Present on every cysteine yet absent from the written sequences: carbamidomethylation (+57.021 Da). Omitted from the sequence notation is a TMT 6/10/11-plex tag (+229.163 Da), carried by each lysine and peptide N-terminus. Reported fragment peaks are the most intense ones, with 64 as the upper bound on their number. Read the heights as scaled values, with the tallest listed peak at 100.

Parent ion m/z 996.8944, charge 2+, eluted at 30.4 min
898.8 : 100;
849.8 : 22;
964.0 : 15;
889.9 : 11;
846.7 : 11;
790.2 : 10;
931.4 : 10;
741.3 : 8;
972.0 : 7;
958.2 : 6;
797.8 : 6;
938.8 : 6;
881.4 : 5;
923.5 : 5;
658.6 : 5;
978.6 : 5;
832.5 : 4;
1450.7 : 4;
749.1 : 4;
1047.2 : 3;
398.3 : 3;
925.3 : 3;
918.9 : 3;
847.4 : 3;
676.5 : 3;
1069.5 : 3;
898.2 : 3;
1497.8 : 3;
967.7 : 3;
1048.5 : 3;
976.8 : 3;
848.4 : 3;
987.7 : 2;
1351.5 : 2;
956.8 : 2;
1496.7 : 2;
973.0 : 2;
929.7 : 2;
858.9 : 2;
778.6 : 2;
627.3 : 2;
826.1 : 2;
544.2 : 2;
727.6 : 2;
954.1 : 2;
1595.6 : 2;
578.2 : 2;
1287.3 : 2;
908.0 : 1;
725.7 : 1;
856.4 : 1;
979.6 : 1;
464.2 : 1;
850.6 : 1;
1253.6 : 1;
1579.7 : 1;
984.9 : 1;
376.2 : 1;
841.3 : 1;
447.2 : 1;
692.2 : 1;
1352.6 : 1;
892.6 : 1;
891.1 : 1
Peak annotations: 846.7 = y_11^2 | 658.6 = b_2 | 1069.5 = b_5 | 1351.5 = b_7 | 1450.7 = b_8 | 1579.7 = b_9 | 790.2 = b_9^2 | 544.2 = y_5-98 | 727.6 = b_3-98 | 1253.6 = b_7-98 | 1352.6 = b_8-98 | 741.3 = b_9-98^2 | 881.4 = b_11-98^2
Best hit: AKS[+79.9663]EDS[+79.9663]DVELS[+79.9663]D - 0.90
Theoretical neutral mass: 1991.7821 Da | Error: -3.9 ppm | Share of listed intensity explained: 17% | Backbone bonds with an ion: 6 of 11 | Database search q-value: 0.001

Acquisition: organism=Homo sapiens. The sample was digested using trypsin. Mass spectrometer Orbitrap Fusion Lumos, fragmentation CID. Expect fragment mass errors of up to 0.5 m/z.